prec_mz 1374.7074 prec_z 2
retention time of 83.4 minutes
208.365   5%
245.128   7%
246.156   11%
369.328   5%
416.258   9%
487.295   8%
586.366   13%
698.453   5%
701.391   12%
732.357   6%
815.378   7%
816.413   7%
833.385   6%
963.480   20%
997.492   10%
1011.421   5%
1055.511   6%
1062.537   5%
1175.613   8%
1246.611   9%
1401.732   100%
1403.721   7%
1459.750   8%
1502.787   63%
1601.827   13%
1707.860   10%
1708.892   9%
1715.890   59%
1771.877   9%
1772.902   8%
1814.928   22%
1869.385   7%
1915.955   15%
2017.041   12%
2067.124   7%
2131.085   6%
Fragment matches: 246.16 y2 | 416.26 y4 | 487.30 y5 | 586.37 y6 | 701.39 y7 | 816.41 y8 | 963.48 y9 | 1062.54 y10 | 1175.61 y11 | 1401.73 y13 | 1502.79 y14 | 1601.83 y15 | 1715.89 y16 | 1814.93 y17 | 2017.04 y19 | 732.36 b7 | 833.39 b8 | 1246.61 b12 | 815.38 b8-H2O | 1915.96 b18-NH3
Ranking:
1. LSQTSSQTTVNVTPELVFDDVAAVAR [confident, 99%]
PTMs: none
Error: +0.9 ppm
Bonds covered: 16 of 25
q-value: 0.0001
From protein: Nephrocystin 3-like N-terminal domain-containing protein (ASPBRDRAFT_211648, A0A1L9U3L0)
Location: 469-494
Residues whose order the peaks leave open: L1-Q7, P14-E15, A23-V24, A25-R26

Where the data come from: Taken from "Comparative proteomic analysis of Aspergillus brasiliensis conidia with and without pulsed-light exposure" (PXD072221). organism=Aspergillus brasiliensis CBS 101740. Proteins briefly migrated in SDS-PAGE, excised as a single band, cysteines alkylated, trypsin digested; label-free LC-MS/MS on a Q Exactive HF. Peptides were generated by digestion with trypsin. For these measurements the instrument was Q Exactive HF.